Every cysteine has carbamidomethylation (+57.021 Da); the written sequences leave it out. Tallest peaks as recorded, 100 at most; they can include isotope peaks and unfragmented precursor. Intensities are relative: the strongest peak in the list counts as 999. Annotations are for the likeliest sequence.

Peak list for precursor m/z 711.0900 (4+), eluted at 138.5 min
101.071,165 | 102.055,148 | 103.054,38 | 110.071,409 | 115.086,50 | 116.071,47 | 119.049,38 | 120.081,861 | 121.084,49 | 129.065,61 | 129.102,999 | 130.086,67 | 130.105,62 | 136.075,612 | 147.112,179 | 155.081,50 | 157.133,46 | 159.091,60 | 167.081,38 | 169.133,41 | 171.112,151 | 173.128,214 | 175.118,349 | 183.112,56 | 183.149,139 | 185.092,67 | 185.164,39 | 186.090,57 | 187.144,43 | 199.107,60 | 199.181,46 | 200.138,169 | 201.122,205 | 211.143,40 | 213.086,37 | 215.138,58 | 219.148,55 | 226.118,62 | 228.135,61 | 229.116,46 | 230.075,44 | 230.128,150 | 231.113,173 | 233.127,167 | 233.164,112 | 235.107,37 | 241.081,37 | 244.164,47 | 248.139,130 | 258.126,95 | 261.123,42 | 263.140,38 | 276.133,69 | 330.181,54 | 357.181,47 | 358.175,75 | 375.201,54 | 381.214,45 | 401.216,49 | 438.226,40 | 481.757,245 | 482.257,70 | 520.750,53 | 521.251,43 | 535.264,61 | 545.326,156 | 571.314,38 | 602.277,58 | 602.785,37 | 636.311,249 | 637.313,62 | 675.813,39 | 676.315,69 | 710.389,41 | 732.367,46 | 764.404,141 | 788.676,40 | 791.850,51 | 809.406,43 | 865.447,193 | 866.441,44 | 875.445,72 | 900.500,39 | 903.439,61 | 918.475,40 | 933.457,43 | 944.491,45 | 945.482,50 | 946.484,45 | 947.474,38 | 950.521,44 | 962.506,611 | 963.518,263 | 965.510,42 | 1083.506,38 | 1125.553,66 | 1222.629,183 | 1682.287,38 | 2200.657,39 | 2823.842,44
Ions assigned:
175.118 → y1+
535.264 → y4+
636.311 → y5+
764.404 → y6+
865.447 → y7+
962.506 → y8+
481.757 → y8++
1222.629 → y10+
276.133 → b2+
375.201 → b3+
944.491 → y8-H2O+
945.482 → y8-NH3+
258.126 → b2-H2O+
358.175 → b3-NH3+
732.367 → b6-H2O+
101.071 → a1+
248.139 → a2+
167.081 → int SP-H2O
171.112 → int PT-CO
185.092 → int SP
199.107 → int PT
233.127 → int PY-CO
261.123 → int PY
102.055 → Imm-E
110.071 → Imm-H
120.081 → Imm-F
136.075 → Imm-Y
121.084 → Imm-F iso1
482.257 → y8++ iso1
637.313 → y5+ iso1
946.484 → y8-NH3+ iso1
Top candidate: QFVVFEGN[Deamidated]HYFYSPYPTKTQTMR (confidence 70%); else QFVVFEGNHYFYSPYPTKTQTMR selected as M+1 (confidence 20%)
Protein: Dolichyl-diphosphooligosaccharide--protein glycosyltransferase subunit 1 (RPN1, P04843) | Protein positions: 152-174 | Protein's organism: Homo sapiens | Neutral mass: 2840.331 Da

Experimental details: Origin (species): Homo sapiens. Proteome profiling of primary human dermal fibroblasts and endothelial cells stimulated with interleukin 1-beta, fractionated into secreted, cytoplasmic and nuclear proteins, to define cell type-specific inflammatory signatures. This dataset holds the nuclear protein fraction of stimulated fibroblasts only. Cleavage enzyme: trypsin. Fragmentation mode: HCD.